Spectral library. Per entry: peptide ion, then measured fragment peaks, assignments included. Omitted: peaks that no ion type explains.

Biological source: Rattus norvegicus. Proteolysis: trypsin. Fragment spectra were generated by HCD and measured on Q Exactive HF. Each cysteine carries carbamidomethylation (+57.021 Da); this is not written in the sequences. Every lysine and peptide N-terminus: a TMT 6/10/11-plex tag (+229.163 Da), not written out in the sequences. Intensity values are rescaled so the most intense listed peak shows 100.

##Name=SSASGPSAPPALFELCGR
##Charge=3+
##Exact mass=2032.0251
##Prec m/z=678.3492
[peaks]
102.056	9% "imm E"
120.081	22% "imm F"
141.103	11% "AP-CO internal"
169.097	23% "AP internal"
175.119	20% "y1"
230.171	67% "cleaved tag"
266.151	15% "APP internal"
282.182	9% "PAL internal"
379.234	10% "PPAL internal"
392.171	10% "y3"
475.272	21% "b3"
505.252	17% "y4"
531.775	18% "y9 2+"
562.297	29% "b4"
580.300	100% "y10 2+"
601.322	8% "b5-H2O"
619.327	59% "b5"
634.299	17% "y5"
775.412	16% "a7"
781.366	39% "y6"
785.395	30% "b7-H2O"
803.409	48% "b7"
846.454	34% "a8"
856.438	20% "b8-H2O"
874.450	65% "b8"
894.453	25% "y7"
965.492	22% "y8"
1062.542	74% "y9"
1159.594	60% "y10"
Confidence: near certain, 99%

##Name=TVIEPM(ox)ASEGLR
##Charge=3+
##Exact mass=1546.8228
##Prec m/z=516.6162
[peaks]
102.056	28% "imm E"
158.092	12% "y1-NH3"
175.119	49% "y1"
230.171	76% "cleaved tag"
331.221	17% "b1"
345.227	21% "y3"
402.292	10% "a2"
406.717	20% "y8-CH4SO 2+"
430.289	76% "b2"
438.716	34% "y8 2+"
474.270	14% "y4"
543.374	53% "b3"
561.302	40% "y5"
632.339	68% "y6"
672.415	100% "b4"
715.377	24% "y7-CH4SO"
779.374	14% "y7"
812.427	25% "y8-CH4SO"
876.423	12% "y8"
Confidence: near certain, 99%